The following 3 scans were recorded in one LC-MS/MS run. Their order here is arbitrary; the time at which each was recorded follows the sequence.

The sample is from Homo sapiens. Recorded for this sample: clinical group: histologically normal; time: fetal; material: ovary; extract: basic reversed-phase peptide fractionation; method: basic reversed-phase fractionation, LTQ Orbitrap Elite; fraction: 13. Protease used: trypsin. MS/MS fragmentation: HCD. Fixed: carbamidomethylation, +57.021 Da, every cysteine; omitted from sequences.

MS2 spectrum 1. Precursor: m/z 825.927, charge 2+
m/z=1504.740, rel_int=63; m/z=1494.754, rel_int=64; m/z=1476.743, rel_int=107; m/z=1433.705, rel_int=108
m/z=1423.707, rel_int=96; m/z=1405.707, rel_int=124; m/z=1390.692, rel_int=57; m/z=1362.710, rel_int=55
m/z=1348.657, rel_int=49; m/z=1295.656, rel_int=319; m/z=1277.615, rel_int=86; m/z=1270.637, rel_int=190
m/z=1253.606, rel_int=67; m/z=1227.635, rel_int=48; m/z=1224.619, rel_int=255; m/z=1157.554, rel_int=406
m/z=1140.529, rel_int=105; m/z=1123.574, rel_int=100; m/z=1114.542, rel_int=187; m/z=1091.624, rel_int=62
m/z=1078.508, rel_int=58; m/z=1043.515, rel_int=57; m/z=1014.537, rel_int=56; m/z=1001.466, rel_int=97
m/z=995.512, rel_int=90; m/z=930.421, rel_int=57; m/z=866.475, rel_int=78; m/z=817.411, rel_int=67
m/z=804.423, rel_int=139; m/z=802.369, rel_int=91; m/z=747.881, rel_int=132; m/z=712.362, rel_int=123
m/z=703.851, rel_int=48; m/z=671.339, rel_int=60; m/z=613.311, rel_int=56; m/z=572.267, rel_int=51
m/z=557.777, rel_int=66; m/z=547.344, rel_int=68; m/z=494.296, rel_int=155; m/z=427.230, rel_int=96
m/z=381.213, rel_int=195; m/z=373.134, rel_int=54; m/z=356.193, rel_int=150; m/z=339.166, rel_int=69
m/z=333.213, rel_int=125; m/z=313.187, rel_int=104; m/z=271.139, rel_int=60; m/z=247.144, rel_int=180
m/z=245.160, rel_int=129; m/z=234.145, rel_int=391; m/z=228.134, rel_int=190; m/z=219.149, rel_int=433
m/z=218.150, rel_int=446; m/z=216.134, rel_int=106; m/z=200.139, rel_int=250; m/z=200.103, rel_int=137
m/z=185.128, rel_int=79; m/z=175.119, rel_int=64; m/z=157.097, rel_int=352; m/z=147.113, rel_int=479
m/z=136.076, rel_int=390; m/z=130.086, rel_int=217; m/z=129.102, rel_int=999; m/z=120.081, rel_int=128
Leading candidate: (+43.01)-LAQATQERTDLYAK
ID confidence: 99%
Fragment annotation: y1 (147.113), y2 (218.150), y3 (381.213), y4 (494.296), y7 (866.475), y8 (995.512), y9 (1123.574), y10 (1224.619), y11 (1295.656), y12 (1423.707), y12(2+) (712.362), y13 (1494.754), y13(2+) (747.881), b1 (157.097), b2 (228.134), b3 (356.193), b4 (427.230), b10 (1157.554), b11 (1270.637), b12 (1433.705), b13 (1504.740), y1-NH3 (130.086), y12-H2O (1405.707), y12-NH3(2+) (703.851), y13-H2O (1476.743), b3-NH3 (339.166), b10-NH3 (1140.529), b11-NH3 (1253.606), a1 (129.102), a2 (200.139), precursor-NH3(2+) (817.411), int(AQ) (200.103), int(AQA) (271.139), imm Y (136.076)
RT: 47.8 min

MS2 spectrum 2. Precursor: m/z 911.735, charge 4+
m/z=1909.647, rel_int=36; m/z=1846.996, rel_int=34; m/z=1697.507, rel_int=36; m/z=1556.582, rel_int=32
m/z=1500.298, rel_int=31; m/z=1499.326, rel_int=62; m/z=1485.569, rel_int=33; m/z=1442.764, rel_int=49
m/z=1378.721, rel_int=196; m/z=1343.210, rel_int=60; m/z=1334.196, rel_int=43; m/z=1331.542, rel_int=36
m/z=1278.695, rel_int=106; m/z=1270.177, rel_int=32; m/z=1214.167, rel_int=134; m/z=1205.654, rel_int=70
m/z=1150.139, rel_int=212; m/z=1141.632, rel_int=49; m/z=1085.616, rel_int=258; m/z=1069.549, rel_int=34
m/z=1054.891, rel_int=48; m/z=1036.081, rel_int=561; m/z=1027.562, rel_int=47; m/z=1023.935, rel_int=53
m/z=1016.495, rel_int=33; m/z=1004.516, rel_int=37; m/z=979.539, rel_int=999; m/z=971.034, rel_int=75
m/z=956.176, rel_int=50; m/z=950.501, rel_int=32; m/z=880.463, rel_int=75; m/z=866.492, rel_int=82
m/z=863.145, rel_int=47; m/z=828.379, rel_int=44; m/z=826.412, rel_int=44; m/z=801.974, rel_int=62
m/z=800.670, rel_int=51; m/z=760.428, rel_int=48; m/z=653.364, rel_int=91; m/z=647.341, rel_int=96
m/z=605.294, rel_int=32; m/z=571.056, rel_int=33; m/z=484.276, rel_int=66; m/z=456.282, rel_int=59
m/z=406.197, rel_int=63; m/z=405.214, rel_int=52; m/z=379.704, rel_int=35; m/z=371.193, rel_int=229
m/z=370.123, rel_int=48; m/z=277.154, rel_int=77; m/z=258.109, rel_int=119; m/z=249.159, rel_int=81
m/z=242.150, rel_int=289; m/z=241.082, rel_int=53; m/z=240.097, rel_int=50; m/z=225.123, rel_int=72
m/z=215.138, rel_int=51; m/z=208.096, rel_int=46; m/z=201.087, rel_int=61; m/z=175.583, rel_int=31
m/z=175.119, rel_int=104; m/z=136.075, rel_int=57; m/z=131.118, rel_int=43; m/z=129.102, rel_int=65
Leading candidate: LQEIYLQAEEQEVLPEELSNRLEVVKEFLR
ID confidence: 99%
Fragment annotation: y1 (175.119), y13(2+) (801.974), y14(2+) (866.492), y16(2+) (979.539), y16(3+) (653.364), y17(2+) (1036.081), y18(2+) (1085.616), y19(2+) (1150.139), y20(2+) (1214.167), y21(2+) (1278.695), y22(2+) (1343.210), y23(2+) (1378.721), y24(2+) (1442.764), b2 (242.150), b3 (371.193), b4 (484.276), b5 (647.341), b6 (760.428), y16-NH3(2+) (971.034), y19-NH3(2+) (1141.632), y20-NH3(2+) (1205.654), y21-NH3(2+) (1270.177), y22-H2O(2+) (1334.196), b2-NH3 (225.123), a4 (456.282), int(AE) (201.087), int(QE-H2O) (240.097), int(IY-CO) (249.159), int(QE) (258.109), int(IY) (277.154), int(YLQ) (405.214), int(EIY) (406.197), imm Y (136.075)
RT: 75.9 min

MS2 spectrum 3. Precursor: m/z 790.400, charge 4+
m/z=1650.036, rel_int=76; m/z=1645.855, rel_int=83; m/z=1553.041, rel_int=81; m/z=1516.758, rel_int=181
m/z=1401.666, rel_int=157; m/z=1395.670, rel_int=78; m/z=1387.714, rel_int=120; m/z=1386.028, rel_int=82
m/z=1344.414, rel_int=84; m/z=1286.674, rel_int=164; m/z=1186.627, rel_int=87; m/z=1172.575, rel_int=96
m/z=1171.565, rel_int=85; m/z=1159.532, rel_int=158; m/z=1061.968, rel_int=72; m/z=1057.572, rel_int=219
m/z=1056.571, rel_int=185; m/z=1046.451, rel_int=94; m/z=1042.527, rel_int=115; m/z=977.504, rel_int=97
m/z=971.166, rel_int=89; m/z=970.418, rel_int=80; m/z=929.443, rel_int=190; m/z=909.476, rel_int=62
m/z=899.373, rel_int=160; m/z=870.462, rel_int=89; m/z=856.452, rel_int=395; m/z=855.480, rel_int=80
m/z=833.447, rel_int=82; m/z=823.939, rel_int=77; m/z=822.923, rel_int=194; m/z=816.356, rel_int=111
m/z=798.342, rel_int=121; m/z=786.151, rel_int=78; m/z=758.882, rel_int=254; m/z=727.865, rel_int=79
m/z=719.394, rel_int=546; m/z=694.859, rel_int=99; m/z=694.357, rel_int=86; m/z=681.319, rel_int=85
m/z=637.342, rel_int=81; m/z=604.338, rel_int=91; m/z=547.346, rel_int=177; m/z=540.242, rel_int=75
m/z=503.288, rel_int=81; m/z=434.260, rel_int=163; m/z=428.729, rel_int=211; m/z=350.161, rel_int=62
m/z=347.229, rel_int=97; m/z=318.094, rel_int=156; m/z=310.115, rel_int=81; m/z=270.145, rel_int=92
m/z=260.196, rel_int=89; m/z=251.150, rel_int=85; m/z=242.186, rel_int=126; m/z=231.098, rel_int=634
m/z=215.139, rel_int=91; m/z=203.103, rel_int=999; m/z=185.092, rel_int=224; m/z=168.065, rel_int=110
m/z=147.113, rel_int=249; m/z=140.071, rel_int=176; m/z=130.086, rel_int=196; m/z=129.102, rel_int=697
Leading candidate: TESDDLHTFLLEIKETTESLHGDISSLK
ID confidence: 99%
Fragment annotation: y1 (147.113), y2 (260.196), y3 (347.229), y4 (434.260), y5 (547.346), y7 (719.394), y8 (856.452), y8(2+) (428.729), y10 (1056.571), y12 (1286.674), y13 (1387.714), y13(2+) (694.357), y14 (1516.758), y14(2+) (758.882), y15(2+) (822.923), y22(3+) (833.447), y24(3+) (909.476), b2 (231.098), b7 (798.342), b8 (899.373), b9 (1046.451), b10 (1159.532), b12 (1401.666), y1-H2O (129.102), y1-NH3 (130.086), y2-H2O (242.186), y16-H2O(2+) (870.462), a2 (203.103), precursor-NH3(4+) (786.151), int(LH) (251.150), int(HGD) (310.115), int(SDD) (318.094), int(FLLE) (503.288), y13(2+) M+1 (694.859), y10 M+1 (1057.572)
RT: 76.0 min